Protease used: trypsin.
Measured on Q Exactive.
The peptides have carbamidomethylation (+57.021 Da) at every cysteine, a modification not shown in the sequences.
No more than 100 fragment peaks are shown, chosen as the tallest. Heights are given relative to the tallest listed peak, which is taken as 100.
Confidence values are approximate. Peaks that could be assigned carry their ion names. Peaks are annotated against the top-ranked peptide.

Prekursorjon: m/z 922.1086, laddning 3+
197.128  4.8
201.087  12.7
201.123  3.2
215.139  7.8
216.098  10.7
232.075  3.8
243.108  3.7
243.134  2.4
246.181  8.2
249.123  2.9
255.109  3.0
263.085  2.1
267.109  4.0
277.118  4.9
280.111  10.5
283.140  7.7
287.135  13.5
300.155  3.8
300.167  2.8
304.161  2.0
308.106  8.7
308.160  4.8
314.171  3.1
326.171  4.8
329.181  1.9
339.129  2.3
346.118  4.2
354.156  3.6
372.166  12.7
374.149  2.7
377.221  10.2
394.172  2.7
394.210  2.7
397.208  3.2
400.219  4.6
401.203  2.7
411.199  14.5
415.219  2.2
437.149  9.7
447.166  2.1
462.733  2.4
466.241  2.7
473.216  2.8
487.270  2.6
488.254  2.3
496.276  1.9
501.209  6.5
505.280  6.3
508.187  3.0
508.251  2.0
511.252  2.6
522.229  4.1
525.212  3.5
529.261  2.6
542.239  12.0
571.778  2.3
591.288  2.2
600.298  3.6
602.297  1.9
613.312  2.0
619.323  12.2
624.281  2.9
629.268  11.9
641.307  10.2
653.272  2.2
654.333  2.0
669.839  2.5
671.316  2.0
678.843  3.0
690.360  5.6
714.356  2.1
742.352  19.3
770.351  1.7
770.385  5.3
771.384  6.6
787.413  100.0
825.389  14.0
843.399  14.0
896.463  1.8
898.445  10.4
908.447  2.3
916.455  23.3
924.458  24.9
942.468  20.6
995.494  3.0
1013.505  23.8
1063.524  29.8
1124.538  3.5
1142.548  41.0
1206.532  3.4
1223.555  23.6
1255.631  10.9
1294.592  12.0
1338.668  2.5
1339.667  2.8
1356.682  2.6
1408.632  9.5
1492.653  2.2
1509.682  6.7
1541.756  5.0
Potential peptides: no peptide assigned
Precursor neutral mass: 2763.304 Da